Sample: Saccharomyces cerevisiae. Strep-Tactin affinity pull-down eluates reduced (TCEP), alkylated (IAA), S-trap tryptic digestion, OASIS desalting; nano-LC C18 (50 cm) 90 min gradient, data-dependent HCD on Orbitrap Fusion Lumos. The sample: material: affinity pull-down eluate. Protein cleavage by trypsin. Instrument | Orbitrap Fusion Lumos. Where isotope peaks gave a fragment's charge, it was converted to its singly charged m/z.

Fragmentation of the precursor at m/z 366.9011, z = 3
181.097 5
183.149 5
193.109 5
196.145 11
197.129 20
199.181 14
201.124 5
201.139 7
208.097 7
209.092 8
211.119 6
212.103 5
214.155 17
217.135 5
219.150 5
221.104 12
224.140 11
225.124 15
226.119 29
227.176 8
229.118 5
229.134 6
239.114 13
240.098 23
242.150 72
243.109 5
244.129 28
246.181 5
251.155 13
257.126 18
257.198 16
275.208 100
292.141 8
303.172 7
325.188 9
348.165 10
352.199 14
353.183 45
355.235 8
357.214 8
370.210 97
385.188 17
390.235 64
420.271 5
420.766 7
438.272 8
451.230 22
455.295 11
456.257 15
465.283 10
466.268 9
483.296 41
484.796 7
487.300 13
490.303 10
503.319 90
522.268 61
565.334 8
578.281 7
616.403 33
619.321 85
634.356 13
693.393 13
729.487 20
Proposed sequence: LQQLILDKK [98%]
Molecular formula: C50H91N13O14
Mass error: +0.6 ppm
Share of listed intensity explained: 61%
Peak annotations: 199.181 (int. LI-CO), 201.124 (int. LD-CO), 214.155 (a2), 224.140 (b2-H2O), 225.124 (b2-NH3), 227.176 (int. LI), 229.118 (int. LD), 242.150 (b2), 244.129 (int. DK), 257.126 (int. QQ), 257.198 (y2-H2O), 275.208 (y2), 352.199 (b3-H2O), 353.183 (b3-NH3), 355.235 (int. QLI), 357.214 (int. LDK), 370.210 (b3), 390.235 (y3), 420.271 (y7-H2O^2), 420.766 (y7-NH3^2), 455.295 (a4), 465.283 (b4-H2O), 466.268 (b4-NH3), 483.296 (b4), 484.796 (y8-NH3^2), 503.319 (y4), 616.403 (y5), 729.487 (y6)